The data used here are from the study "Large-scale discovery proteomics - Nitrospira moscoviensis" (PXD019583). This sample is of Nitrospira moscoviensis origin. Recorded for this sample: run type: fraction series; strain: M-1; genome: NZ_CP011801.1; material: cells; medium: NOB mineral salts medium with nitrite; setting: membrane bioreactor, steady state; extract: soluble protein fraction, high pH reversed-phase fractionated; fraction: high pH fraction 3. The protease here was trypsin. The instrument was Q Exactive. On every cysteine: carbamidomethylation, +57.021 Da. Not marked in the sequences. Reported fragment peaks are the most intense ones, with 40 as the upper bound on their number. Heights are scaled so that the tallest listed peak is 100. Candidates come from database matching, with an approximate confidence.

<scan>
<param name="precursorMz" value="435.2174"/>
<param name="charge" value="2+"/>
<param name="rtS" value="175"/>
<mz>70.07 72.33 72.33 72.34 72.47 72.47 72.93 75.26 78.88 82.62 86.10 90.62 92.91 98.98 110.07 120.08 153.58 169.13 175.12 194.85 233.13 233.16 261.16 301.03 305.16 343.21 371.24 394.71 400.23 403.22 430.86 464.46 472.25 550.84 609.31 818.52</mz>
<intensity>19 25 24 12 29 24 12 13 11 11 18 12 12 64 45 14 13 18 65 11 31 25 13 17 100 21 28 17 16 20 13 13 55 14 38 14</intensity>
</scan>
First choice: M[Oxidation]LHEAPR
ID confidence: 98%
Modifications: oxidation on M1; Chemical formula: C36H60N12O11S; Calculated monoisotopic mass: 868.4225 Da; Precursor error: -2.6 ppm; Explained intensity: 46%; Bond coverage: 4 of 6; Source protein: Pyruvate:ferredoxin oxidoreductase alpha subunit (porA, A0A0K2G8Q9); Protein positions: 24-30; Organism: Nitrospira moscoviensis; Neutral mass: 868.420 Da; Order taken from the database: M1-L2, A5-P6
Matched peaks: 305.16 (y(5)++) | 175.12 (y(1)) | 472.25 (y(4)) | 110.07 (immonium H) | 609.31 (y(5)) | 233.13 (a(2)) | 343.21 (y(3)) | 403.22 (parent-CH4SO++) | 70.07 (immonium P) | 86.10 (immonium L/I)